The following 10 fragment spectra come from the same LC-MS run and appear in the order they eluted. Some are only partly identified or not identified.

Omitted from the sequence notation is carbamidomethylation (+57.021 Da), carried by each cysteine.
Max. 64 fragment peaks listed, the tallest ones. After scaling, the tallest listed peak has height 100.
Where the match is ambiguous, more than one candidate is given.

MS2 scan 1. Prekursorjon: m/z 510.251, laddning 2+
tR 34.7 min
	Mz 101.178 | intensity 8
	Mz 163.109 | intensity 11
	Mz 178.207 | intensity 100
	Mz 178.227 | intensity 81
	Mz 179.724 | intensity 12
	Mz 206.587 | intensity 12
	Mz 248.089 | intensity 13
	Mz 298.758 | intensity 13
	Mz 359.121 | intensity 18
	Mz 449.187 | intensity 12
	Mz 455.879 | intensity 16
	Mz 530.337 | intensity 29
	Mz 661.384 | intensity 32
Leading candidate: DDQMLK[+114.0429]R
P(correct): 0.45
Ions assigned:
530.337  y3
661.384  y4
359.121  b3

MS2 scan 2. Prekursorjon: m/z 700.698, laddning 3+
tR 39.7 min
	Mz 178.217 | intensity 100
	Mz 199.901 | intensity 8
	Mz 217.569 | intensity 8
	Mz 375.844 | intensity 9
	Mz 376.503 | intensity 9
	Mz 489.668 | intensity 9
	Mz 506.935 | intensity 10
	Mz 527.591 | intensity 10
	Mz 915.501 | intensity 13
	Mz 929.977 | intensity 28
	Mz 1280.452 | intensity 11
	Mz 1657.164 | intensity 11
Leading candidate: LQASNVTNKNDPK[+114.0429]SINSR
P(correct): 0.60
Ions assigned:
915.501  y7
929.977  y16++

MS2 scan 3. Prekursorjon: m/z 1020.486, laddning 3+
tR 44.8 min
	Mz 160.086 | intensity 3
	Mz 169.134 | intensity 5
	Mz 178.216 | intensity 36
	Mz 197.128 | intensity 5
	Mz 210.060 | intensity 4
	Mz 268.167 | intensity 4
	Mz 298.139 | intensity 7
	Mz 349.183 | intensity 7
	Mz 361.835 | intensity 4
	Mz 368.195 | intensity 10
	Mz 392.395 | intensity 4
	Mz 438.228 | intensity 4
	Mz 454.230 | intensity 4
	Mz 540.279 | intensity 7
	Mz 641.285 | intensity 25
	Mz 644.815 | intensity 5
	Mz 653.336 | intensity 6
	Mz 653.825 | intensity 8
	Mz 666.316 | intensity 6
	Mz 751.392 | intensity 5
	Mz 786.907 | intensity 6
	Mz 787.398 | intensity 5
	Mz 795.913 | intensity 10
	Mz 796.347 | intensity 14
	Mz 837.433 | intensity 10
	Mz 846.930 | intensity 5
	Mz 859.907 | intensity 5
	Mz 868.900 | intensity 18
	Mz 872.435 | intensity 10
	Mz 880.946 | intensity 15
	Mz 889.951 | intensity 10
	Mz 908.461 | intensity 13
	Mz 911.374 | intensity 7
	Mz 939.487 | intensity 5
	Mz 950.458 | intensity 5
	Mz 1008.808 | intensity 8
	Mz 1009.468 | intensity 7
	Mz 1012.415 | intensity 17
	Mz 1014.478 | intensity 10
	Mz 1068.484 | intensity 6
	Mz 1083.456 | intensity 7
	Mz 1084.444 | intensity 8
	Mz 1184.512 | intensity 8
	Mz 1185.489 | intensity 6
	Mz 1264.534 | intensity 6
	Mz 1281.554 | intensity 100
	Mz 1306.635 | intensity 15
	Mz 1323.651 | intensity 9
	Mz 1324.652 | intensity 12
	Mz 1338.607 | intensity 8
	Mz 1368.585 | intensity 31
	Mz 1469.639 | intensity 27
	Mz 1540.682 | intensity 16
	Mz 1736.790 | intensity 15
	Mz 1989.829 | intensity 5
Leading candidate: QEKPAEK[+114.0429]PAETPVATSPTATDSTSGDSSR
P(correct): 0.90
Formula: C124H203N37O53
Order taken from the database: Q1-T11, P12-V13, S22-D26, S27-R29
Ions assigned:
349.183  y3
796.347  y8
911.374  y9
1012.415  y10
1083.456  y11
1184.512  y12
1281.554  y13
641.285  y13++
1368.585  y14
1469.639  y15
1540.682  y16
1736.790  y18
868.900  y18++
1323.651  b11
795.913  b14++
889.951  b16++
1264.534  y13-NH3
859.907  y18-H2O++
368.195  b3-H2O
666.316  b6-NH3
908.461  b7-NH3
454.230  b7-H2O++
1306.635  b11-NH3
653.336  b11-H2O++
653.825  b11-NH3++
751.392  b13-H2O++
786.907  b14-H2O++
787.398  b14-NH3++
837.433  b15-H2O++
880.946  b16-H2O++
1014.478  prec-H2O+++
169.134  internal-PV-CO
197.128  internal-PV
268.167  internal-PVA
298.139  internal-PAE
540.279  internal-PAEK[+114.0429]
1324.652  b11 iso1

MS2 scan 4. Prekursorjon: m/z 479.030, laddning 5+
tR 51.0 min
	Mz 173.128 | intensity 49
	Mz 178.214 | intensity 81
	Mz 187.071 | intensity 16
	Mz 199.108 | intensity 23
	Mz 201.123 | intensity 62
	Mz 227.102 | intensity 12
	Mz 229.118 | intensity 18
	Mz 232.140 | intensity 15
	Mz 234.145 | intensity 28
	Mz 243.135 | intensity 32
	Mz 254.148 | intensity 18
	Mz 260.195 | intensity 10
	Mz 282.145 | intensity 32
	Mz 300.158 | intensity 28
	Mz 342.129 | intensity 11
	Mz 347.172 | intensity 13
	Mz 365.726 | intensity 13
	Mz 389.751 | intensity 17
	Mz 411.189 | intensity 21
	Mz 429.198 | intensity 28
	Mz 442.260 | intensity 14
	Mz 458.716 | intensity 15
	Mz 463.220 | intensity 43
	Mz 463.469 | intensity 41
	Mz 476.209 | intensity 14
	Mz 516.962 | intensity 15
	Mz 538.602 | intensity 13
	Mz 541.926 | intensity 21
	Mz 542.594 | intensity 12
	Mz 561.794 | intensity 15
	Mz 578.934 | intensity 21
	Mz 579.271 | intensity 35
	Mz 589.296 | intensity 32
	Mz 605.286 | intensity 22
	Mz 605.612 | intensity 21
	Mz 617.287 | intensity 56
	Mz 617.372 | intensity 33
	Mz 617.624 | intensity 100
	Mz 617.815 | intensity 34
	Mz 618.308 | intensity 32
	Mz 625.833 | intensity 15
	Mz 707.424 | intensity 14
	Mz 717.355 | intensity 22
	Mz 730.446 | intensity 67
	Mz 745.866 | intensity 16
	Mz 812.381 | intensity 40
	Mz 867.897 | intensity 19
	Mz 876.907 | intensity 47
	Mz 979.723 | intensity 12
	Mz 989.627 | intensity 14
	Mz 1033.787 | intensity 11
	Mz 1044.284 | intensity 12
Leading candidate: EGLELPEDEEEKK[+114.0429]KMEESK
P(correct): 0.30
Runners-up: EGLELPEDEEEK[+114.0429]KKMEESK (0.30); EGLELPEDEEEKKK[+114.0429]MEESK (0.25)
Ions assigned (top candidate):
234.145  y2
625.833  y9++
812.381  y12++
541.926  y12+++
876.907  y13++
617.287  y14+++
187.071  b2
300.158  b3
429.198  b4
745.866  y11-H2O++
867.897  y13-H2O++
282.145  b3-H2O
411.189  b4-H2O
342.129  internal-PED
617.624  y14+++ iso1

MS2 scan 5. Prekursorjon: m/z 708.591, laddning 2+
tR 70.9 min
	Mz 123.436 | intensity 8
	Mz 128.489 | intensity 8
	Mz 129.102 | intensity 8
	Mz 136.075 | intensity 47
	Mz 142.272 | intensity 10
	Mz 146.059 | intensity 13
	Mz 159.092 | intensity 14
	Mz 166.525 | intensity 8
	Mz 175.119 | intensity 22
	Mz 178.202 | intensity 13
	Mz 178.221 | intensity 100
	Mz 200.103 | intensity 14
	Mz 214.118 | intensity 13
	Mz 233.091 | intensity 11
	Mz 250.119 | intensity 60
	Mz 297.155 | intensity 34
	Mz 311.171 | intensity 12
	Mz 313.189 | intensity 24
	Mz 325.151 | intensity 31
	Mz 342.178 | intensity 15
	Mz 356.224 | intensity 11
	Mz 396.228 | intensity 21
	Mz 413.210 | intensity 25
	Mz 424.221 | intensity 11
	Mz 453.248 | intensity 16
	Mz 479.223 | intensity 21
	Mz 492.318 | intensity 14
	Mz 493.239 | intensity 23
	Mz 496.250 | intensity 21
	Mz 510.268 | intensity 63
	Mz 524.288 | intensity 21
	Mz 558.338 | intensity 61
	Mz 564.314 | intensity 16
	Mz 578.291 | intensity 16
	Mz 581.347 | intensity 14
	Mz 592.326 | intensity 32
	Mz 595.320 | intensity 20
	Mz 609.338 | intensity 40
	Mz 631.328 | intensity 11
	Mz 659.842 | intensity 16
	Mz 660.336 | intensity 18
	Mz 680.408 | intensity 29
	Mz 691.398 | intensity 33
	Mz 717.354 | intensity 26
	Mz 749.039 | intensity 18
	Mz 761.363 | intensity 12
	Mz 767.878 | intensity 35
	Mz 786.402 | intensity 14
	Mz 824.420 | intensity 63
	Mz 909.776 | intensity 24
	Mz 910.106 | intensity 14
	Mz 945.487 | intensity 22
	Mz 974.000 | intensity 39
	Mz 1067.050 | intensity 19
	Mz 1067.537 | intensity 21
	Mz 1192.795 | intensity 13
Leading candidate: unassigned

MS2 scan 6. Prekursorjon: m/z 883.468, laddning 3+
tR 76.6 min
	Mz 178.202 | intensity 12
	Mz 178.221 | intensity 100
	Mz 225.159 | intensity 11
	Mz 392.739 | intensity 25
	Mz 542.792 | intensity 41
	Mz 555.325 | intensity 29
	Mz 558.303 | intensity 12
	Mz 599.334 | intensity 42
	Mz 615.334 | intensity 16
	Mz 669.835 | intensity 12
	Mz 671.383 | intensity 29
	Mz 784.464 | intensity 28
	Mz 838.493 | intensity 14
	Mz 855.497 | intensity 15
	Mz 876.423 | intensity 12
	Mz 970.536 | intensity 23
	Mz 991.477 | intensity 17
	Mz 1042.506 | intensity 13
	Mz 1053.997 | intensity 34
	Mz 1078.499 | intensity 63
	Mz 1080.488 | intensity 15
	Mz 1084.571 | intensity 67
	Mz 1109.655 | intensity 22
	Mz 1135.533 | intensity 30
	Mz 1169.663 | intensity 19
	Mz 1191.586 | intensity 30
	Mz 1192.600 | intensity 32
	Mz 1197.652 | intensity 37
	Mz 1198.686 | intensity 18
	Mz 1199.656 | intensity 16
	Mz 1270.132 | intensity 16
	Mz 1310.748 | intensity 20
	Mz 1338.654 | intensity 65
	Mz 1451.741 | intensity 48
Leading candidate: RQATTIIADNIIFLSDQTKEK[+114.0429]E
P(correct): 0.70
Runners-up: RQATTIIADNIIFLSDQTK[+114.0429]EKE (0.30)
Ions assigned (top candidate):
991.477  y7
1078.499  y8
1191.586  y9
1338.654  y10
669.835  y10++
1451.741  y11
558.303  b5
671.383  b6
784.464  b7
392.739  b7++
855.497  b8
970.536  b9
1084.571  b10
542.792  b10++
1197.652  b11
599.334  b11++
1310.748  b12
838.493  b8-NH3
1169.663  a11
1192.600  y9 iso1

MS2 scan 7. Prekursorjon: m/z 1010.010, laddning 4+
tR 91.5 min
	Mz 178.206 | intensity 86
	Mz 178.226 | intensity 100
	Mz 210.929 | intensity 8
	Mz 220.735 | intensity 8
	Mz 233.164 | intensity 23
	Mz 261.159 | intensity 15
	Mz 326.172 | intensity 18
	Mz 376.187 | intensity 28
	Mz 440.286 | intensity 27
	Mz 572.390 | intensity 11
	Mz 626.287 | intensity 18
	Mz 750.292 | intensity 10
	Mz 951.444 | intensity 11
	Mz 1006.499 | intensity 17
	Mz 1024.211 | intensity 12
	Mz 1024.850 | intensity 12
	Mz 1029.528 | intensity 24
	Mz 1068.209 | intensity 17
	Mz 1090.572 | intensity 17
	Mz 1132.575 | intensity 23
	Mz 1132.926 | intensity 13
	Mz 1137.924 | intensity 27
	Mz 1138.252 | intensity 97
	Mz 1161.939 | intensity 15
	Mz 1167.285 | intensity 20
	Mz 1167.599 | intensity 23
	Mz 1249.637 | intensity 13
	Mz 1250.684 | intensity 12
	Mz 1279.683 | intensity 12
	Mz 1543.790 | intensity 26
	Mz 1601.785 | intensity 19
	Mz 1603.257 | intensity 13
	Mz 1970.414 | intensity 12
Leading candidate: IFDYSPLDPTQDFNTQMTK[+114.0429]LGHGLLSGQYSKPPVK
P(correct): 0.55
Ions assigned:
440.286  y4
1543.790  y27++
1029.528  y27+++
1137.924  y30+++
261.159  b2
376.187  b3
626.287  b5
951.444  b8
233.164  a2
326.172  internal-PLD
1138.252  y30+++ iso1

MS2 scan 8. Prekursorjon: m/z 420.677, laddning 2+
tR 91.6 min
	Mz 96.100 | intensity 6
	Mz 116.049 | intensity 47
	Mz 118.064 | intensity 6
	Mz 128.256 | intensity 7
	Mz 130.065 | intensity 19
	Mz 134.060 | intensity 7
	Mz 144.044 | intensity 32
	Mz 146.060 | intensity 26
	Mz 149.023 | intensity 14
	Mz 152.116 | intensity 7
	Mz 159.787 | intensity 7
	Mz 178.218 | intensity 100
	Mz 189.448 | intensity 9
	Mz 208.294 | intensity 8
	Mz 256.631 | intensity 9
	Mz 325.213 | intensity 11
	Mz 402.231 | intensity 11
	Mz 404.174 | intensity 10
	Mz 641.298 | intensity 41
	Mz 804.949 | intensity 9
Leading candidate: no confident match

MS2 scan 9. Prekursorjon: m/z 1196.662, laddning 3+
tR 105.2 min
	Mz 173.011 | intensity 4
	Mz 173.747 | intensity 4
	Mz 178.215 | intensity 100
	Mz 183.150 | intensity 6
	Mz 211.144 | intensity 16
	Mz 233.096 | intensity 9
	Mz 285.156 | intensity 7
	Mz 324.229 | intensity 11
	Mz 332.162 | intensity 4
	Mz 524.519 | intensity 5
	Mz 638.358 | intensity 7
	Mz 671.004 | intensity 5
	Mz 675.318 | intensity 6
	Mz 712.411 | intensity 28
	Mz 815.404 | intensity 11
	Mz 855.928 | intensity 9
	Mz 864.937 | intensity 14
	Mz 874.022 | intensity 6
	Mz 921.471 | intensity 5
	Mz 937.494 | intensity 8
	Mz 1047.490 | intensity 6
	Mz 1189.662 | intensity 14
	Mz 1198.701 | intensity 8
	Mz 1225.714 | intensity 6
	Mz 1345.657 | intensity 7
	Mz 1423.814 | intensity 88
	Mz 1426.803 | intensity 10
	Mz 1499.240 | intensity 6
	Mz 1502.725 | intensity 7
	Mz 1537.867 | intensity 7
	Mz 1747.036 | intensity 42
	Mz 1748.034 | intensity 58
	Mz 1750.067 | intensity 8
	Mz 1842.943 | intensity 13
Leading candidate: TMVSQQEK[+114.0429]GIEGVQVIPLIPGAGEIIIADNIIK
P(correct): 0.90
Formula: C159H271N41O50S
Order taken from the database: T1-M2, S4-Q6, E7-E11, G12-Q14, P17-I19, P20-A22, G23-K33
Ions assigned:
1198.701  y11
1423.814  y14
712.411  y14++
1747.036  y17
874.022  y17++
233.096  b2
332.162  b3
675.318  b6
1345.657  b11
815.404  b14++
864.937  b15++
921.471  b16++
855.928  b15-H2O++
183.150  internal-IP-CO
211.144  internal-IP
285.156  internal-GVQ
324.229  internal-IPL
1748.034  y17 iso1

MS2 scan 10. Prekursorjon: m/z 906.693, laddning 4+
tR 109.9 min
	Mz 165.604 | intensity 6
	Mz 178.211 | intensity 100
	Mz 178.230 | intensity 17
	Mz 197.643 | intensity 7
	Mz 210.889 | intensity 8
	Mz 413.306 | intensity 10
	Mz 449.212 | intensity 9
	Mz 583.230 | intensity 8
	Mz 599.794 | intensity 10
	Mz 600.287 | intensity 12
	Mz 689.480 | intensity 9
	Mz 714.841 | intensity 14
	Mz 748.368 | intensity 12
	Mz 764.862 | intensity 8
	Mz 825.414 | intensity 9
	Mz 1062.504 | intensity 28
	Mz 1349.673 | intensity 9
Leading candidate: DK[+114.0429]DGKSPLDGAMVVAASSVQGFSTVWQGLECAAK
P(correct): 0.30
Runners-up: DKDGK[+114.0429]SPLDGAMVVAASSVQGFSTVWQGLECAAK (0.30)
Ions assigned (top candidate):
449.212  y4
748.368  y7
1062.504  y9
1349.673  y12
599.794  b11++
714.841  b13++

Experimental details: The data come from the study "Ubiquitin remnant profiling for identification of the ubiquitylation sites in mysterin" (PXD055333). Material from Homo sapiens was analysed. Sample conditions: strain: HEK293T; material: cells; genotype: mysterin RING finger mutant (H4014N) overexpression; extract: K-ε-GG ubiquitin remnant peptide enrichment. Enzyme used for proteolysis: trypsin. Fragmentation by HCD; spectra measured on Orbitrap Fusion Lumos.